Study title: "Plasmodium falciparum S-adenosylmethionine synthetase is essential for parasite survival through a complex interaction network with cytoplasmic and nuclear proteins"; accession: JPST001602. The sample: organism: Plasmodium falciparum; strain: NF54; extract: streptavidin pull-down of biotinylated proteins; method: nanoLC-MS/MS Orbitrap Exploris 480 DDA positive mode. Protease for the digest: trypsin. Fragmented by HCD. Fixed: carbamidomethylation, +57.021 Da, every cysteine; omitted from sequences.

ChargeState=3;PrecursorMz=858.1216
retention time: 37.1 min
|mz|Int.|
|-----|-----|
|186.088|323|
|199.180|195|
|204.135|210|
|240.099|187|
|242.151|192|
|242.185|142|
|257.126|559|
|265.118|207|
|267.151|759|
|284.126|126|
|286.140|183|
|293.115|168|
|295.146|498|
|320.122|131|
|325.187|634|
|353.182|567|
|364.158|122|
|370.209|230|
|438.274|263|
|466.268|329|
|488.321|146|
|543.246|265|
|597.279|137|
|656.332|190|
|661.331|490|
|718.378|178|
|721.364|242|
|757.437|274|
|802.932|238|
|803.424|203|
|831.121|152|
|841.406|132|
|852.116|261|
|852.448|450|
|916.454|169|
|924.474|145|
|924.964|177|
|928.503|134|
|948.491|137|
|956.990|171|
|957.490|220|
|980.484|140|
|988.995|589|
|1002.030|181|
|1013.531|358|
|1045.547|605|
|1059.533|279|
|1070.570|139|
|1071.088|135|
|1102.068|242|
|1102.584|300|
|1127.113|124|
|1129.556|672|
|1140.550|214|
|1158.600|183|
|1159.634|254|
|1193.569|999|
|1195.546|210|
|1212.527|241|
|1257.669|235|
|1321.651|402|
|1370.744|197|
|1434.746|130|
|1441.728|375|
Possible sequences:
1) QGALLLEQDGIIKPW[Dioxidation]M[Oxidation]GGEISLR (80%)
Observed mass: 2571.343 Da
Matched peaks:
1193.57	y10
1045.55	y18(2+)
989.00	y17(2+)
353.18	b4-NH3
257.13	b3
661.33	y11(2+)
852.45	prec-NH3(3+)
1321.65	y11
1013.53	y18-CH4SO(2+)
466.27	b5-NH3
186.09	b2
852.12	prec-H2O(3+)
1102.07	y19(2+)
802.93	y14(2+)
1257.67	y11-CH4SO
370.21	b4
957.49	y17-CH4SO(2+) iso1
1370.74	y12-CH4SO
242.15	GAL internal
240.10	b3-NH3
286.14	DGI internal
956.99	y17-CH4SO(2+)
488.32	y4
924.47	y16(2+)
980.48	y17-NH3(2+)
597.28	y10(2+)
1434.75	y12